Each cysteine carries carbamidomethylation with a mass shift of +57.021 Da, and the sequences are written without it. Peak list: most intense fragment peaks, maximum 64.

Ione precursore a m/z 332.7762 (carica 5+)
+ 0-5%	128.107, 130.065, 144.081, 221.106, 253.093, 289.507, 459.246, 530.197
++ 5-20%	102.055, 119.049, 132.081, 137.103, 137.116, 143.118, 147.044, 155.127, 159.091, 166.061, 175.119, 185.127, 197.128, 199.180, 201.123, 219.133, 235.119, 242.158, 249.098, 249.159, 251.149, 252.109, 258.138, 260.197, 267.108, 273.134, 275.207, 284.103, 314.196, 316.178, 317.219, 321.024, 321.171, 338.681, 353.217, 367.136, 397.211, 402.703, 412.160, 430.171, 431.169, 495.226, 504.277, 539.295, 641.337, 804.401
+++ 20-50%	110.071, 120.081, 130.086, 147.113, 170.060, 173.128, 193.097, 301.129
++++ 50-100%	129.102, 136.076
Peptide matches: {"YHEISIIYHNDKK": "near certain"}
Formula: C76H114N20O22
Theoretical neutral mass: 1658.8417 Da
Precursor mass error: +1.8 ppm
Intensity explained: 45%
Cleavages seen: 8 of 12
Organism: Homo sapiens
Observed mass: 1658.845 Da
Stretches of unproven order: Y1-H2, I4-I6, N10-D11
Ion assignments:
y1 147.113
y2 275.207
y4 504.277
y5 641.337
y5^2+ 321.171
y6 804.401
y6^2+ 402.703
y7^2+ 459.246
b2 301.129
b3 430.171
y1-H2O 129.102
y1-NH3 130.086
b3-H2O 412.160
a2 273.134
internal HND 367.136
internal YHND 530.197
immonium E 102.055
immonium H 110.071
immonium Y 136.076

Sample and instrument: The sample is from Homo sapiens. Sample details: material: breast tumour tissue (FFPE) spiked with super-SILAC mix. The protease used was trypsin. Tandem mass spectra were obtained by HCD.